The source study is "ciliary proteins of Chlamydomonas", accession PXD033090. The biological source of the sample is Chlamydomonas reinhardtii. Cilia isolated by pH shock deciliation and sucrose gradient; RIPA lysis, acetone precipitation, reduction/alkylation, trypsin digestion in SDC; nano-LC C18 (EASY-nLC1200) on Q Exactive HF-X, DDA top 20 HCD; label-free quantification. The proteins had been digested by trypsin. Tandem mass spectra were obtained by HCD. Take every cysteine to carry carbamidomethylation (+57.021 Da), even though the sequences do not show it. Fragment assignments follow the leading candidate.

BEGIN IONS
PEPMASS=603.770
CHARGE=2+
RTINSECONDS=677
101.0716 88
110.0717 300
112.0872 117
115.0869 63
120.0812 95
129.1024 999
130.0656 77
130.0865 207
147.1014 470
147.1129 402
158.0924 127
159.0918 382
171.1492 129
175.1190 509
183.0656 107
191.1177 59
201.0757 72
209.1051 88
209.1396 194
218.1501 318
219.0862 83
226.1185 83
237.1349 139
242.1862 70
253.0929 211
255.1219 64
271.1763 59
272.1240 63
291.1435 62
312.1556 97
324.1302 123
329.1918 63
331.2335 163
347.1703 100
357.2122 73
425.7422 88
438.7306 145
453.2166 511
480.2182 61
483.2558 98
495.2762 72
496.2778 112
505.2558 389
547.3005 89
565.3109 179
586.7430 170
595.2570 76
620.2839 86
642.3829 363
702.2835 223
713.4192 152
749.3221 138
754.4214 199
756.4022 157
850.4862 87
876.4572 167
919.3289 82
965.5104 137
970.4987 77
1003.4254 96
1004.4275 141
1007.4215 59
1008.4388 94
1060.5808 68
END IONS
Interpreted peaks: 175.1190 (y1) | 505.2558 (y4) | 620.2839 (y5) | 749.3221 (y6) | 453.2166 (y7^2+) | 702.2835 (b5) | 919.3289 (b7) | 158.0924 (y1-17) | 271.1763 (y2-17) | 1003.4254 (y8-17) | 595.2570 (p-17^2+) | 112.0872 (imm R-17) | 159.0918 (imm W)
Assignment: WDREDGCLR (confidence 99%)
Molecular formula: C49H75N17O17S | Calculated mass: 1205.5248 Da | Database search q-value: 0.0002 | Observed mass: 1205.525 Da | Order taken from the database: W1-D2, G6-C7
Apparently also in the isolation window: LKDHAPVDIAK, charge 2, m/z 603.85; its peaks: 147.1129 (y1) | 218.1501 (y2) | 242.1862 (b2) | 331.2335 (y3) | 357.2122 (b3) | 565.3109 (b5) | 642.3829 (y6) | 713.4192 (y7) | 876.4572 (b8) | 965.5104 (y9) | 1060.5808 (b10)